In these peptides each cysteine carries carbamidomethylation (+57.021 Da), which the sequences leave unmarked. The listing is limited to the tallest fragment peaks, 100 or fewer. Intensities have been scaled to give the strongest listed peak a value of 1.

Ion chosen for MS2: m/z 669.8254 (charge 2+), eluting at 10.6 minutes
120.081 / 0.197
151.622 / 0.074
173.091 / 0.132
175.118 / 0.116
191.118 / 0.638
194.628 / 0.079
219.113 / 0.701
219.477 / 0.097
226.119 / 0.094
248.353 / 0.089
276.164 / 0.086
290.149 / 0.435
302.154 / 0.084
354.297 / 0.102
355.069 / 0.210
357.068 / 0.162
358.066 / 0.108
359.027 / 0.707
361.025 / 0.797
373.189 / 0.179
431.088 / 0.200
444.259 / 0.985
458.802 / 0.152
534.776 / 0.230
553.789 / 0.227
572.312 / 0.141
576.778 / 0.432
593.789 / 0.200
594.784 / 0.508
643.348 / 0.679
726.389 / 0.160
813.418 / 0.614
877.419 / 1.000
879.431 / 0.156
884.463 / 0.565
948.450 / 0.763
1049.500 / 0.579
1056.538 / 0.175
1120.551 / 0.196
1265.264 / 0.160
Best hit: AFATASM(+15.99)AQPATR 99%
Modified residues: oxidation on M7 | Theoretical neutral mass: 1337.6398 Da | Error: -2.6 ppm | Explained intensity: 60% | Bond coverage: 9 of 12 | Species: Homo sapiens | Neutral mass: 1337.636 Da | Order taken from the database: A1-F2, S6-M7, P10-A11
Peak identities:
877.419,y8
444.259,y4
948.450,y9
219.113,b2
643.348,y6
191.118,a2
813.418,y8-CH4SO
1049.500,y10
290.149,b3
120.081,imm. F
1120.551,y11
373.189,b4-H2O
1056.538,y11-CH4SO
726.389,y7-CH4SO
572.312,y5
173.091,int AT
175.118,y1
226.119,int QP
276.164,y2

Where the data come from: Source organism: Homo sapiens. Sample details: run type: fraction series; strain: HEK293; material: cells; fraction: 21. These are HCD spectra.